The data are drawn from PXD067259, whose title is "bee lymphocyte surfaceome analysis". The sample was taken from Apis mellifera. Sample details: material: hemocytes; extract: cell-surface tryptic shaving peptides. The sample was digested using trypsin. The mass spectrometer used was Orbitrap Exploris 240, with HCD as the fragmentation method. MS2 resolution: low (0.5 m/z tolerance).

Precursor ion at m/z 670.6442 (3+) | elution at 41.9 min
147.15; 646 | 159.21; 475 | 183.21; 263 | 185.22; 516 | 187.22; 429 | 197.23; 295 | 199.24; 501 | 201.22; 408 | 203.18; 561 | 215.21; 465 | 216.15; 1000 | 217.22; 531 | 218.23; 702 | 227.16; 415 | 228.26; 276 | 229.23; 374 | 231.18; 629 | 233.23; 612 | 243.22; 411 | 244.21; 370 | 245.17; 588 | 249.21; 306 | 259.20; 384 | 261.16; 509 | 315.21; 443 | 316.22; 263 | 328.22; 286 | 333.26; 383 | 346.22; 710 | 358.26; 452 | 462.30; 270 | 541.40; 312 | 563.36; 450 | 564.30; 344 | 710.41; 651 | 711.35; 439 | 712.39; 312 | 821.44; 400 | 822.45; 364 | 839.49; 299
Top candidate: SQVEELEDELQFTEDAK
Confidence: 99%
Molecular formula: C85H132N20O36 | Precursor error: -0.3 ppm | Matched intensity: 27% | Protein match: Myosin heavy chain, non-muscle isoform X1 (412092, A0A7M7GY82) | Organism: Apis mellifera | Precursor neutral mass: 2008.911 Da | Residues the ladder does not order: S1-Q2, E4-Q11
Annotation: 147.15: y1, 218.23: y2, 333.26: y3, 462.30: y4, 563.36: y5, 710.41: y6, 216.15: b2, 315.21: b3, 839.49: b14²⁺ or y14-H2O²⁺